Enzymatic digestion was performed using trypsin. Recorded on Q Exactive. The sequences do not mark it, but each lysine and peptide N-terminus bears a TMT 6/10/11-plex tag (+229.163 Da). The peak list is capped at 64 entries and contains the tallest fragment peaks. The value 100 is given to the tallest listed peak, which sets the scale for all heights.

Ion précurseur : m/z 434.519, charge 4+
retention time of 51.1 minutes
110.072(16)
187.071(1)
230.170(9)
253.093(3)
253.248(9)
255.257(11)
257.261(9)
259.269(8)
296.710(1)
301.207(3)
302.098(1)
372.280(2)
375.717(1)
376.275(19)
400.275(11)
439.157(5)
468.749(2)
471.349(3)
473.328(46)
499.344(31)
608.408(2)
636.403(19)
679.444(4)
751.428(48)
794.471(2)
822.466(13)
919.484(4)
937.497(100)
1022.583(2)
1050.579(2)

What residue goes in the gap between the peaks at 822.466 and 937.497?
The spacing comes out at 115.031. That corresponds to aspartate (D), residue mass 115.027.

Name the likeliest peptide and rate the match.
1. AVVHDADLIVPK [99%]

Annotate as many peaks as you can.
110.072 [immonium H]; 187.071 [int. DA]; 230.170 [whole tag]; 253.093 [int. HD]; 301.207 [b1]; 302.098 [int. DAD]; 372.280 [a2]; 376.275 [y1]; 400.275 [b2]; 439.157 [int. HDAD]; 471.349 [a3]; 473.328 [y2]; 499.344 [b3]; 608.408 [a4]; 636.403 [b4]; 751.428 [b5]; 794.471 [a6]; 822.466 [b6]; 919.484 [b7-H2O]; 937.497 [b7]; 1022.583 [a8]; 1050.579 [b8]